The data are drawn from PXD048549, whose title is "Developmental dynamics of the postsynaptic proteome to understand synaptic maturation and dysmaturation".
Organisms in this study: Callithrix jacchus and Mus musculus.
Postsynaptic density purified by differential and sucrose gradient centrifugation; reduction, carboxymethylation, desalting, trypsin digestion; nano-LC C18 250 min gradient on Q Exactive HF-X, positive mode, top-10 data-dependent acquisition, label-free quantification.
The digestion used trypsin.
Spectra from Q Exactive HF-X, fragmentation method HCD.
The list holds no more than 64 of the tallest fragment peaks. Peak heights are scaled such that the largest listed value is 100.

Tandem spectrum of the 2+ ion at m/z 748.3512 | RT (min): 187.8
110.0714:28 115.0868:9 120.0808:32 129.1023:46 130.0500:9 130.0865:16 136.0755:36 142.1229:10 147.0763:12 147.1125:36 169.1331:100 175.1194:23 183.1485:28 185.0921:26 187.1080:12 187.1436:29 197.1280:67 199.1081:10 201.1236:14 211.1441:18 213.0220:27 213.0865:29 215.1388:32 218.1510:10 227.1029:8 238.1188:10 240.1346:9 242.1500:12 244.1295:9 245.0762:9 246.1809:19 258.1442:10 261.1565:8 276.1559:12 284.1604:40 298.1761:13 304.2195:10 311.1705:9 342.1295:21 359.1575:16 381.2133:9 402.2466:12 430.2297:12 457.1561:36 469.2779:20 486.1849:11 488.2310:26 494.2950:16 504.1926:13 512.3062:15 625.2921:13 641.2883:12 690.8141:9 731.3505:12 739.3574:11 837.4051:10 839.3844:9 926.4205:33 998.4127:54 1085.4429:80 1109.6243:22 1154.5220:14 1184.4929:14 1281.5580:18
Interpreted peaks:
- 120.0808: imm(F)
- 129.1023: y1-H2O+
- 130.0865: y1-NH3+
- 147.1125: y1+
- 187.1436: a2+
- 197.1280: b2-H2O+
- 215.1388: b2+
- 258.1442: y2-H2O+
- 276.1559: y2+
- 284.1604: int. PVS
- 298.1761: int. TPV
- 381.2133: int. PVSP
- 641.2883: y11++
- 998.4127: y8+
- 1085.4429: y9+
- 1281.5580: y11+
First choice: LTPVSPEC(+58.01)FSTEK - almost certain, 99%
Formula: C65H102N14O24S; Calculated mass: 1494.6912 Da; Bond coverage: 5 of 12; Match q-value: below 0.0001; From protein: Sequestosome-1 (SQSTM1, F7G7S9); Order not fixed by the main ion series: L1-T2, P3-V4, P6-T11